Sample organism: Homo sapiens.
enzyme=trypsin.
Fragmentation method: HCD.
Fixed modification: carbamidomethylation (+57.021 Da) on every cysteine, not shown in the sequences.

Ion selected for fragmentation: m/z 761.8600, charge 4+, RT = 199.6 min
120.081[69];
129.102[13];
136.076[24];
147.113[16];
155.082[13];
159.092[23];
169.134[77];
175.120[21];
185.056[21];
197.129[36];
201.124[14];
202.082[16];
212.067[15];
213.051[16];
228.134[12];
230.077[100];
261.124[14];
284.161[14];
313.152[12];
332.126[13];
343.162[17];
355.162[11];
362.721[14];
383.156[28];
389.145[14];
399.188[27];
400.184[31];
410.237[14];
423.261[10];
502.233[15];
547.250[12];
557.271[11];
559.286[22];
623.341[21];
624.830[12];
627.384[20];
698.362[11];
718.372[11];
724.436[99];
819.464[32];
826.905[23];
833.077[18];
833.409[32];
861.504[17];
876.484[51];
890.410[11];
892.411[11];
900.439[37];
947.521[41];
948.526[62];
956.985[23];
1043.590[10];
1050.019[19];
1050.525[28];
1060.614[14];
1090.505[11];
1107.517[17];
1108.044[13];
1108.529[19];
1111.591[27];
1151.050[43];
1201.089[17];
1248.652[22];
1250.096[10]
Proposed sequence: DNLGFPVSDWLFSMWHYSHPPLLER with an M+1 precursor
Reliability: good, 90%
Chemical formula: C144H199N35O37S | Share of listed intensity explained: 69% | Precursor neutral mass: 3043.411 Da (M+1 peak) | Stretches of unproven order: D1-N2, P6-V7, S8-D9, S13-W15, P21-E24
Fragment matches:
- imm(F), 120.081
- imm(Y), 136.076
- imm(W), 159.092
- internal PV-CO, 169.134
- y1, 175.120
- internal PV, 197.129
- a2, 202.082
- b2-H2O, 212.067
- b2-NH3, 213.051
- internal NL, 228.134
- b2, 230.077
- internal PVS, 284.161
- b3, 343.162
- y6++, 362.721
- b4-NH3, 383.156
- internal SDW, 389.145
- internal PVSD, 399.188
- b4, 400.184
- internal SDWL, 502.233
- b5, 547.250
- y10++, 624.830
- y5, 627.384
- y6, 724.436
- y13++, 826.905
- y20+++, 833.077
- y20+++ M+1, 833.409
- y7, 861.504
- y14++, 900.439
- y8, 948.526
- y15++, 956.985
- y16++, 1050.019
- y16++ M+1, 1050.525
- y9, 1111.591
- y18++, 1151.050
- y10, 1248.652